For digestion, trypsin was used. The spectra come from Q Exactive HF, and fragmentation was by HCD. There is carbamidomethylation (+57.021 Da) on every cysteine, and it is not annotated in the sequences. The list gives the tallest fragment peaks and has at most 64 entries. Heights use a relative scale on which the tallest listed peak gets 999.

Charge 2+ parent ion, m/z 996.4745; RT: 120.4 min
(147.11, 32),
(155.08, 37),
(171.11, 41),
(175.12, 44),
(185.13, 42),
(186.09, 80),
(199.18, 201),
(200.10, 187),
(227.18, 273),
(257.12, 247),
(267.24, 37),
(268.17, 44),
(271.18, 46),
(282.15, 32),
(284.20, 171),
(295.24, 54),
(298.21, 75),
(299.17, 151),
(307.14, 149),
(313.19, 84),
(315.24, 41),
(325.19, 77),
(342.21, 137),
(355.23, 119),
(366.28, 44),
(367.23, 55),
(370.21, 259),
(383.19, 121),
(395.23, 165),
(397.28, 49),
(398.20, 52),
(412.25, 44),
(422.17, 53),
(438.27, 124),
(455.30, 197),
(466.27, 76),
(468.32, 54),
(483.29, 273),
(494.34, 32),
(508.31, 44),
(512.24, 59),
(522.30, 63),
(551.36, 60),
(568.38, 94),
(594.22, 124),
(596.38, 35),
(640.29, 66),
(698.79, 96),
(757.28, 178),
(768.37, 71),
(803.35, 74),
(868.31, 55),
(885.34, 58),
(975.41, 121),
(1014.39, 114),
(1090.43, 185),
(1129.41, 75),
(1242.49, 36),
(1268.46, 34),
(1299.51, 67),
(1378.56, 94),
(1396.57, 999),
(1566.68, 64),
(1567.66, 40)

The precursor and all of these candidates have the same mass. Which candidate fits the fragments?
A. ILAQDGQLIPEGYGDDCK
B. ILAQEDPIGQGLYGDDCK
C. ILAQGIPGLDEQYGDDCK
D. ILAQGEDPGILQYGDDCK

C = ILAQGIPGLDEQYGDDCK. b and y ion matches: 8 for A, 8 for B, 17 for C and 10 for D.

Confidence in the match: high
Peak assignments: {"147.11": "y1+", "307.14": "y2+", "422.17": "y3+", "594.22": "y5+", "757.28": "y6+", "885.34": "y7+", "1014.39": "y8+", "1129.41": "y9+", "1242.49": "y10+", "1299.51": "y11+", "1396.57": "y12+", "698.79": "y12++", "1566.68": "y14+", "227.18": "b2+", "298.21": "b3+", "483.29": "b5+", "596.38": "b6+", "868.31": "y7-NH3+", "1378.56": "y12-H2O+", "199.18": "a2+", "455.30": "a5+", "568.38": "a6+", "155.08": "int(PG)", "171.11": "int(GI)", "185.13": "int(LA)", "186.09": "int(QG)", "200.10": "int(AQ)", "257.12": "int(AQG)", "268.17": "int(GIP)", "299.17": "int(QGI)", "313.19": "int(LAQ)", "325.19": "int(GIPG)", "370.21": "int(LAQG)", "383.19": "int(PGLD)", "512.24": "int(PGLDE)", "640.29": "int(PGLDEQ)"}